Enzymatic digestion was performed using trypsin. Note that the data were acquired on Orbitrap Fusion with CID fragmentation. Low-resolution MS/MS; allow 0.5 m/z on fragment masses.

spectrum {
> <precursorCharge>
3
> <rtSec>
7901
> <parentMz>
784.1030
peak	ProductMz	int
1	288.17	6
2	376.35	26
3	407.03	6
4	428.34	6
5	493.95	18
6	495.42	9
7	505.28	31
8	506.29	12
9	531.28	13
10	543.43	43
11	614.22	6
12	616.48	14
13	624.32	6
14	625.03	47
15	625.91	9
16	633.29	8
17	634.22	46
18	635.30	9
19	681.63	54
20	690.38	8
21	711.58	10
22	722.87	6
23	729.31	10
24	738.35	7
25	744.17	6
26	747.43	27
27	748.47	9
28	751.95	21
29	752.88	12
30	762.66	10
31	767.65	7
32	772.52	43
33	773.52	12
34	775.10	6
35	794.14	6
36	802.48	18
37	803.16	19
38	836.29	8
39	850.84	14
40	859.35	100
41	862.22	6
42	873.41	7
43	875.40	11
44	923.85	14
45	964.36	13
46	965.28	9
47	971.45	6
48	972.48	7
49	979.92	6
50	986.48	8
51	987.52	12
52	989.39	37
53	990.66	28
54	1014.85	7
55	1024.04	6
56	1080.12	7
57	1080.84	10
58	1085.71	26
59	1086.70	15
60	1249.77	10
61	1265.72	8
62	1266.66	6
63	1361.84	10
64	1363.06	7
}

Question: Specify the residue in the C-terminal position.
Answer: K (lysine).

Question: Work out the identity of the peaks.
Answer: 376.35: y1, 493.95: b8^2, 495.42: y6^2, 505.28: y2, 506.29: y2+i, 531.28: b3, 543.43: b9^2, 624.32: y8-18^2, 625.03: b10^2, 633.29: y8^2, 634.22: y3, 635.30: y3+i, 681.63: b11^2, 729.31: b5, 738.35: b12^2, 747.43: y4, 748.47: y4+i, 802.48: b13^2 or y12-18^2, 859.35: b14^2, 862.22: y13^2, 873.41: b7, 875.40: y5, 923.85: b15^2, 971.45: y6-18, 972.48: y6-17, 986.48: b8, 989.39: y6, 1085.71: b9, 1086.70: b9+i, 1265.72: y8, 1266.66: y8+i, 1361.84: b11

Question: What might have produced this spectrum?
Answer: [+229.1629]-DVSPTSGLVYINQLEEK[+229.1629]
P(correct): 99%
Alternative assignments: none close

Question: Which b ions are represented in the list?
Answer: b3, b5, b7, b8, b9, b10, b11, b12, b14 and b15.

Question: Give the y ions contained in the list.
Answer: y1, y2, y3, y4, y5, y6, y8 and y13.

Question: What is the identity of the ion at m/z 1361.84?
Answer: Ion b11 is the peak at m/z 1361.84: the first 11 residues (DVSPTSGLVYI), charge 1+.

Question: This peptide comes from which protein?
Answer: phosphoglycerate mutase (2,3-diphosphoglycerate-independent) (iPGM, A0SNX3), residues 174 to 190.